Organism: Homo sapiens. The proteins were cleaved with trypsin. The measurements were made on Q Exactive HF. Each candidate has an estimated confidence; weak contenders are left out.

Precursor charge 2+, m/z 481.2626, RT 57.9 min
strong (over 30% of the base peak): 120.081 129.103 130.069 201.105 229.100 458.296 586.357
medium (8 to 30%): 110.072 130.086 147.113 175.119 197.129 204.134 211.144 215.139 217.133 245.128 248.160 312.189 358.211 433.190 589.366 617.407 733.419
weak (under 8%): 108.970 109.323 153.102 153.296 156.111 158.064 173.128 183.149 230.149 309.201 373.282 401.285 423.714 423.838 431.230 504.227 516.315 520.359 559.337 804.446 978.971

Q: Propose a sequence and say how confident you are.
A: (+26.02)-MAFGAPLTK
Posterior probability: 0.90

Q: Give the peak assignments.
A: 120.081 is immonium F; 129.103 is y1-H2O; 130.069 is a1; 130.086 is y1-NH3; 147.113 is y1; 158.064 is b1; 183.149 is PL-CO internal; 197.129 is LT-H2O internal; 201.105 is a2; 211.144 is PL internal; 215.139 is LT internal; 229.100 is b2; 230.149 is y2-H2O; 248.160 is y2; 312.189 is PLT internal; 358.211 is y7-H2O++; 433.190 is b4; 458.296 is y4; 504.227 is b5; 586.357 is y6; 733.419 is y7